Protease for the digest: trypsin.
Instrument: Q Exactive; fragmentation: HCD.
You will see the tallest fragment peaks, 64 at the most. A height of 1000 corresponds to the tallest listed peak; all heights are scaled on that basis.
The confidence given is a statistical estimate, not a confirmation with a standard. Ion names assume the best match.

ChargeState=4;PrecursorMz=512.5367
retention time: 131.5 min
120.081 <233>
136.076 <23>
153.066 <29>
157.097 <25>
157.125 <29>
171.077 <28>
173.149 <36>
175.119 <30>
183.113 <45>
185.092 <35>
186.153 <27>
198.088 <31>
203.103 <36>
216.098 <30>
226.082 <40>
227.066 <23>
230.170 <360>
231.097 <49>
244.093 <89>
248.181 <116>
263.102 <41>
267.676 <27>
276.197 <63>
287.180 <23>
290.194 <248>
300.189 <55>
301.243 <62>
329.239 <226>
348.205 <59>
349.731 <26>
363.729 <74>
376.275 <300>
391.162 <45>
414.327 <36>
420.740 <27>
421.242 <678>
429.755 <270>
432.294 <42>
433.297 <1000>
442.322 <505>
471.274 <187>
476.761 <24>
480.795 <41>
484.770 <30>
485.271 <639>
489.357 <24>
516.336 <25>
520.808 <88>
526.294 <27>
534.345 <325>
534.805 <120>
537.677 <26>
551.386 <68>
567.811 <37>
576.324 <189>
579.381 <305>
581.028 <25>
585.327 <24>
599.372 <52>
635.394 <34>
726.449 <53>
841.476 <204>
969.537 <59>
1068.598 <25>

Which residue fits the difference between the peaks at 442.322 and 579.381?
Here the gap is 137.059, a match for histidine (H) with its residue mass of 137.059.

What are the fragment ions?
y1+ at 376.275; y2+ at 433.297; y3+ at 534.345; y3++ at 267.676; y4+ at 635.394; b1+ at 329.239; b2+ at 442.322; b3+ at 579.381; b3++ at 290.194; b4+ at 726.449; b4++ at 363.729; b5+ at 841.476; b5++ at 421.242; b6+ at 969.537; b6++ at 485.271; b7+ at 1068.598; b7++ at 534.805; b8++ at 585.327; y3-H2O+ at 516.336; b6-NH3++ at 476.761; b7-NH3++ at 526.294; b8-H2O++ at 576.324; a1+ at 301.243; a2+ at 414.327; a3+ at 551.386; int TT-H2O at 185.092; int NT-H2O at 198.088; int TT at 203.103; int NT at 216.098; int TE at 231.097; int DQ at 244.093; int FD at 263.102; int FDQ at 391.162; imm F at 120.081; tag ion at 230.170

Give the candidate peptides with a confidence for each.
[TMT6plex]-VLHFDQVTENTTGK[TMT6plex]
P(correct): 0.99

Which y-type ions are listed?
y1, y2, y3 and y4.